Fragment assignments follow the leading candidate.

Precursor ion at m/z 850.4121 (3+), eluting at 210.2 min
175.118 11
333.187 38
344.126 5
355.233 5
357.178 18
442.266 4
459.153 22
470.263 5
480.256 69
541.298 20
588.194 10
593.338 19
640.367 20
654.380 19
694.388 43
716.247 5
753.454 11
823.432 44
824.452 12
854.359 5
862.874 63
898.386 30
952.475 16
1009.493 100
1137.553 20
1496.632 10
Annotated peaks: 175.12 y1, 333.19 y3, 480.26 y4, 593.34 y5, 694.39 y6, 823.43 y7, 952.48 y8, 1009.49 y9, 1137.55 y10, 1496.63 y13, 862.87 y15++, 898.39 y16++, 357.18 b4, 470.26 b5, 541.30 b6, 654.38 b7, 753.45 b8, 854.36 y15-NH3++, 442.27 a5, 344.13 internal PMD, 355.23 internal GIAL, 459.15 internal PMDD, 588.19 internal PMDDE
Call: LADGIALVAPMDDEQGEETIFSAR picked at isotope +1, probability 0.90
Mods: none
Formula: C109H174N28O40S
Calculated monoisotopic mass: 2547.2163 Da
Share of listed intensity explained: 94%
Cleavages seen: 16 of 23
Neutral mass: 2548.214 Da (M+1 peak)

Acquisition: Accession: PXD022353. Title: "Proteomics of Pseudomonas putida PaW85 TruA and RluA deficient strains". Sample from Pseudomonas putida KT2440. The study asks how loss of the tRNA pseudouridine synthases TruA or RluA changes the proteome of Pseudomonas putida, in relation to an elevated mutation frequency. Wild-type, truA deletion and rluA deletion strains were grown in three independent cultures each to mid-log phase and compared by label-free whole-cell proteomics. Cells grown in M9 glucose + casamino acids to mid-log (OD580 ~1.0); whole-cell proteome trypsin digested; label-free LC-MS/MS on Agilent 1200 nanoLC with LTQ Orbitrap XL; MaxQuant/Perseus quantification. Experimental condition: strain: PaW85 (KT2440 isogenic); material: whole cells; genotype: truA deletion; medium: M9 glucose + casamino acids; time: mid-log phase. Proteins were subjected to digestion with trypsin. The instrument used was LTQ Orbitrap XL.